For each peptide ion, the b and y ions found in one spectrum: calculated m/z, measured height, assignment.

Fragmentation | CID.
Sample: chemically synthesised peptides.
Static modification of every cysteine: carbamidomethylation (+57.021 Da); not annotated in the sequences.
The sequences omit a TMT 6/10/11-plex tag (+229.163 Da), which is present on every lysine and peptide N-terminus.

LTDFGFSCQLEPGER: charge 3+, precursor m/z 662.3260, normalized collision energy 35
304.162 1 y2
343.254 3 b1
444.302 3 b2
458.236 99 y4
494.729 6 y8++
538.245 5 y9++
559.329 5 b3
587.278 39 y5
611.780 2 y10++
640.290 9 y11++
700.362 100 y6
706.397 8 b4
713.825 1 y12++
763.419 9 b5
821.862 1 y14++
828.421 7 y7
910.487 26 b6
988.452 2 y8
997.519 7 b7
1075.484 1 y9
1157.550 3 b8
1285.608 4 b9
1527.735 1 b11

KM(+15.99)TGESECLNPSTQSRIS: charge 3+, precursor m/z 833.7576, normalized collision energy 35
438.233 1 y8++
462.267 1 y4
511.291 2 b5++
587.428 6 b1
590.326 1 y5
619.329 3 b7++
691.373 2 y6
699.344 6 b8++
739.849 6 y13++
755.886 5 b9++
778.405 4 y7
804.370 2 y14++
812.907 100 b10++
875.458 20 y8
989.501 8 y9
1102.585 2 y10
1141.069 2 b16++
1262.616 2 y11
1478.690 1 y13

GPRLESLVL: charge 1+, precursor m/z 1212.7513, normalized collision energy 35
540.346 23 b3
653.430 15 b4
782.472 100 b5
829.514 2 y7
869.504 13 b6
926.567 20 y8
982.588 42 b7
1081.657 95 b8

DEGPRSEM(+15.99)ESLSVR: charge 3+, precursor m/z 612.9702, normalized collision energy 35
345.197 62 b1
392.711 12 b5++
474.303 50 y4
500.749 38 b7++
561.336 25 y5
682.335 100 y12++
738.846 12 b11++
746.857 62 y13++
782.362 25 b12++

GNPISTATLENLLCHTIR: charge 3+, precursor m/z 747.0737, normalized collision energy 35
263.658 2 y4++
287.192 3 b1
288.203 7 y2
343.674 13 y5++
389.251 16 y3
400.216 8 y6++
401.235 39 b2
456.758 8 y7++
498.287 9 b3
513.779 23 y8++
526.310 46 y4
578.301 10 y9++
611.371 67 b4
634.843 15 y10++
685.366 9 y11++
686.340 100 y5
698.403 41 b5
720.885 78 y12++
771.409 6 y13++
799.451 92 b6
814.925 5 y14++
870.488 35 b7
871.467 24 y15++
912.508 31 y7
919.993 5 y16++
925.985 10 b15++
971.536 31 b8
977.015 21 y17++
1026.551 43 y8
1033.051 6 b17++
1084.620 11 b9
1155.594 34 y9
1213.663 14 b10
1268.678 10 y10
1327.706 6 b11
1369.726 6 y11
1440.790 3 b12
1541.810 1 y13
1553.874 2 b13
1713.904 1 b14